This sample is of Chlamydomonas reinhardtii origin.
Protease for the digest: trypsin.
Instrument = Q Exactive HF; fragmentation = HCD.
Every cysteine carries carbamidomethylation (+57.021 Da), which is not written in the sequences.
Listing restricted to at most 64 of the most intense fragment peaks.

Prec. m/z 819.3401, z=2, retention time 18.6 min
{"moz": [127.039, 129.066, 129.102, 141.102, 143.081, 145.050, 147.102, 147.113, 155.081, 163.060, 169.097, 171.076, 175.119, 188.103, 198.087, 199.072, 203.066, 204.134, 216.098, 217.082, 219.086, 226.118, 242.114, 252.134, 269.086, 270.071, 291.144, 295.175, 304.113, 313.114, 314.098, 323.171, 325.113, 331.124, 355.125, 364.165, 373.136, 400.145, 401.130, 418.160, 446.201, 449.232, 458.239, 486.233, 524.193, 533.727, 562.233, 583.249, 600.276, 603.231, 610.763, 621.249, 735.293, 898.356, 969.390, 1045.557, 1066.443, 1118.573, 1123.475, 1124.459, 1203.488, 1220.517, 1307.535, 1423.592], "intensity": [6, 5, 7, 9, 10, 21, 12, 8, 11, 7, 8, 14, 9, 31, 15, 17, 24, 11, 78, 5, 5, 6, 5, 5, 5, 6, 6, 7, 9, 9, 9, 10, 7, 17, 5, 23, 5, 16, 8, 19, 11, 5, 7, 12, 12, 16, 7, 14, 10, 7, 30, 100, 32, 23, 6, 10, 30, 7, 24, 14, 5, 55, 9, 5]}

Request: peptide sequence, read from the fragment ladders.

Neutral precursor mass: 1636.666 Da, from m/z 819.3401 at charge 2+.

y fragments, read from the C-terminus, starting with one water and one proton (19.018):
y1 147.113: +128.095 = K
y2 204.134: +57.021 = G
y3 364.165: +160.031 = C(+57.02)
y4 524.193: +160.028 = C(+57.02)
y5 621.249: +97.056 = P
y6 735.293: +114.044 = N
y7 898.356: +163.063 = Y
y8 969.390: +71.034 = A
y9 1066.443: +97.053 = P
y10 1123.475: +57.032 = G
y11 1220.517: +97.042 = P
Subtracting the last y ion from MH+: 417.16 = a stretch of undetermined residues

b fragments, read from the N-terminus, starting with one proton (1.007):
b2 216.098: +215.091 = possibly N + T, or Q + S
b3 331.124: +115.026 = D
b4 418.160: +87.036 = S

Reading, N- to C-terminus: (215.091 Da)DSPGPAYNPCCGK (unresolved stretches are given as masses).

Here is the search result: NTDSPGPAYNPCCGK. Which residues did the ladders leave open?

215.091: NT, 215.091 by calculation
Calculated mass 1636.661 Da; observed 1636.666 Da.

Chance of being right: 0.99
Explained peaks: 621.249 [y_5], 216.098 [b_2], 1220.517 [y_11], 735.293 [y_6], 188.103 [a_2], 610.763 [y_11 2+], 1066.443 [y_9], 203.066 [int DS], 1123.475 [y_10], 364.165 [y_3], 898.356 [y_7], 418.160 [b_4], 331.124 [b_3], 199.072 [b_2-NH3], 400.145 [b_4-H2O], 533.727 [y_9 2+], 198.087 [b_2-H2O], 486.233 [int PGPAY], 524.193 [y_4], 446.201 [int PAYN], 204.134 [y_2], 155.081 [int PG], 323.171 [int PGPA], 600.276 [int PGPAYN], 313.114 [b_3-H2O], 304.113 [int TDS], 314.098 [b_3-NH3], 141.102 [int PA-CO], 169.097 [int PA], 401.130 [b_4-NH3], 147.113 [y_1], 129.102 [y_1-H2O], 562.233 [y_10 2+], 226.118 [int GPA], 969.390 [y_8], 1203.488 [y_11-NH3], 252.134 [int PGP], 242.114 [int SPG], 217.082 [int TD]